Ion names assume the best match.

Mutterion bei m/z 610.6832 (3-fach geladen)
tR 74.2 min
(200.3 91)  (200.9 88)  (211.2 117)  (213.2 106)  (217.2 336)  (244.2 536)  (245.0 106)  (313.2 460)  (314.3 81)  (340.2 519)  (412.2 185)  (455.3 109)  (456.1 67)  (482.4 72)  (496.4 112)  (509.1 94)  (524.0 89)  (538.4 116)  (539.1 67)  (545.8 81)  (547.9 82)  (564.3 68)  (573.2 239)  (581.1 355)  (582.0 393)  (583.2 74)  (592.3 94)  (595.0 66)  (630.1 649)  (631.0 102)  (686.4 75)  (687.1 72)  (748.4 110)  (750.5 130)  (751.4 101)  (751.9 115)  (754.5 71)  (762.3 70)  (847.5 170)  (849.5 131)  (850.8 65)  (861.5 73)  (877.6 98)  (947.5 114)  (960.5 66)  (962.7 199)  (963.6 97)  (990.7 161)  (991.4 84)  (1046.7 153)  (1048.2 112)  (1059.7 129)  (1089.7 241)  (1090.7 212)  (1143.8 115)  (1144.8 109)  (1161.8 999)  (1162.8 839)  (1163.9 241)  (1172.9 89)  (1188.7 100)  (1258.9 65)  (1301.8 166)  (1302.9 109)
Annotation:
217.2 y2+
200.3 b2+
313.2 b3+
412.2 b4+
947.5 b9+
1046.7 b10+
524.0 b10++
1161.8 b11+
581.1 b11++
1258.9 b12+
630.1 b12++
686.4 b13++
595.0 y11-H2O++
1162.8 b11+ 13C
Proposed sequence: AQLVVIAHDVDPIELVV - 0.99
Theoretical neutral mass: 1829.0299 Da | Error: -1.1 ppm | Explained intensity: 40% | Bond coverage: 9 of 16 | Neutral mass: 1829.028 Da | Termini: one end was not made by the enzyme | Order not shown by the fragments: A1-Q2, V5-D9, E14-L15

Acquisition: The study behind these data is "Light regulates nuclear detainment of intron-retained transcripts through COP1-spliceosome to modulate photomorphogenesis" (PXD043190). Sampled organism(s): Arabidopsis thaliana. Digestion enzyme: trypsin. Instrument = Orbitrap Fusion; fragmentation = HCD. MS2 resolution: low (0.5 m/z tolerance).